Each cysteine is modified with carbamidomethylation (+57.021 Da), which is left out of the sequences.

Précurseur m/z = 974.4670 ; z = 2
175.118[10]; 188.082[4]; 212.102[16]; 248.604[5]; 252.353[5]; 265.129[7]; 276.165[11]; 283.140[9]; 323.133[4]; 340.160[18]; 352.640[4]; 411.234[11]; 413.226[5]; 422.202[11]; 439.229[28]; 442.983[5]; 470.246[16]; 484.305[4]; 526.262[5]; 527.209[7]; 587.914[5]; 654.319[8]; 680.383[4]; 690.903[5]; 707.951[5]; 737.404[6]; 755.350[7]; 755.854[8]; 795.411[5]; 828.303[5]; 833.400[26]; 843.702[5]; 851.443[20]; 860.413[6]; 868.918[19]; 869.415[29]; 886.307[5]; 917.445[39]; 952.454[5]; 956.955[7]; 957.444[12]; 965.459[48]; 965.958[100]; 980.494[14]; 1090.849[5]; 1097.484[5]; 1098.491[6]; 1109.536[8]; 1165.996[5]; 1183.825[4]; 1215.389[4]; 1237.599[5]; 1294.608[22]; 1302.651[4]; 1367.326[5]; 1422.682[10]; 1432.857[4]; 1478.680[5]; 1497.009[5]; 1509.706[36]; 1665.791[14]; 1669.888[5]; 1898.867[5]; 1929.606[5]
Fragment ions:
175.12 → y1 +R
276.17 → y2 +T
413.23 → y3 +H
470.25 → y4 +G
680.38 → y6 +PL
737.40 → y7 +G
851.44 → y9 +GG
980.49 → y10 +E
1109.54 → y11 +E
1237.60 → y12 +Q
1294.61 → y13 +G
1422.68 → y14 +Q
1509.71 → y15 +S
755.35 → y15++
1665.79 → y17 +GV
833.40 → y17++
868.92 → y18++ +A
917.45 → y19++ +P
212.10 → b2 +NP
283.14 → b3 +A
340.16 → b4 +G
439.23 → b5 +V
526.26 → b6 +S
654.32 → b7 +Q
1097.48 → b11
1478.68 → b16
860.41 → y18-NH3++
265.13 → b3-H2O
323.13 → b4-NH3
422.20 → b5-NH3
411.23 → a5
965.46 → p-H2O++
965.96 → p-NH3++
755.85 → y15++ isotope
869.42 → y18++ isotope
1098.49 → b11 isotope
Sequence: NPAGVSQGQEEGGGPLGHTR
Confidence: 99%
PTMs: none
Theoretical neutral mass: 1946.9195 Da
Observed mass: 1946.919 Da
Stretches of unproven order: P15-L16

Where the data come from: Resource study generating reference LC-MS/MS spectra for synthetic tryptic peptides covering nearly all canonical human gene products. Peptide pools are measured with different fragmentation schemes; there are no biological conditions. Recorded for this sample: run type: standard. Ions fragmented via HCD. Sample: chemically synthesised peptides.